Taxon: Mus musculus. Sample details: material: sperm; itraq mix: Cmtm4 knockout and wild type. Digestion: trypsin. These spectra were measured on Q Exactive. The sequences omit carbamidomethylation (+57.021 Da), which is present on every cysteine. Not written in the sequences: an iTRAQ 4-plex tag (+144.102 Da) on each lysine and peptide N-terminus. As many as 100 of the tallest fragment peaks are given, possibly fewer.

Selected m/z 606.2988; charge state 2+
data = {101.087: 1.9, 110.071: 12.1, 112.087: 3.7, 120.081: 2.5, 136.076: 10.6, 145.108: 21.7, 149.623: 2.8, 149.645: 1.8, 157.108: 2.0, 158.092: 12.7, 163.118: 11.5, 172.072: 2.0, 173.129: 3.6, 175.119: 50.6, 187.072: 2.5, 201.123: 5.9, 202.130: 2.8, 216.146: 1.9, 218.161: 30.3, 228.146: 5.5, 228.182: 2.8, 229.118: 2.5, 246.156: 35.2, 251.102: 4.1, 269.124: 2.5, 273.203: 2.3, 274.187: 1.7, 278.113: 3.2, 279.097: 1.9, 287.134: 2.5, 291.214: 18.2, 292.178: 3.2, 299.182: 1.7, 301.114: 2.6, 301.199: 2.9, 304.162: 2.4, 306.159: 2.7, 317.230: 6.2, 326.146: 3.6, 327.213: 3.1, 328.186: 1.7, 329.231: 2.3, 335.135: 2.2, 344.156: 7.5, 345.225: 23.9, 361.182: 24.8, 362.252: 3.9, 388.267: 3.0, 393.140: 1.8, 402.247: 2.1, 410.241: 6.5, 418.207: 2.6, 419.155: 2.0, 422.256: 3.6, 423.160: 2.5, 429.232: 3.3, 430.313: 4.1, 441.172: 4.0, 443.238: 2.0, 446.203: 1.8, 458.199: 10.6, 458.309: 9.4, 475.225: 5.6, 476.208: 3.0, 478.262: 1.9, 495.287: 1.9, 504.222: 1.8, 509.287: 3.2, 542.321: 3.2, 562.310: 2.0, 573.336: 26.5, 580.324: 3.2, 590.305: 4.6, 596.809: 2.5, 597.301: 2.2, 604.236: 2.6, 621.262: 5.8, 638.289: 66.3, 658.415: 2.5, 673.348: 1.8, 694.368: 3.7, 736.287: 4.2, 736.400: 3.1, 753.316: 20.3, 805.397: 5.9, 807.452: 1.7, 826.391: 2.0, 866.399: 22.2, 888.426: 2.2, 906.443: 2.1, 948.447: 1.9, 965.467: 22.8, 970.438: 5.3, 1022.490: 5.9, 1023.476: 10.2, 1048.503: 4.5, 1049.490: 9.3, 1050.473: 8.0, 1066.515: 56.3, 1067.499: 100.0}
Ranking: {"PGSGFTNTMR": "fairly confident, 90%"}
PTMs: only the fixed ones
Chemical formula: C48[13C]3H82N15[15N]O16S
Theoretical neutral mass: 1210.5886 Da
Share of listed intensity explained: 15%
Backbone bonds with an ion: 8 of 9
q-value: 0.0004
Taxon: Mus musculus
Precursor neutral mass: 1210.583 Da
Order taken from the database: T6-N7
Interpreted peaks:
175.12 y(1)
145.11 whole tag
158.09 y(1)-NH3
805.40 b(7)
970.44 y(9)
590.31 b(5)
112.09 imm. R-NH3
306.16 y(2)
120.08 imm. F
597.30 precursor-H2O²⁺
888.43 b(8)-H2O
906.44 b(8)
443.24 b(4)
562.31 a(5)
157.11 y(1)-H2O
826.39 y(7)
673.35 b(6)-H2O
504.22 y(4)-NH3
299.18 b(2)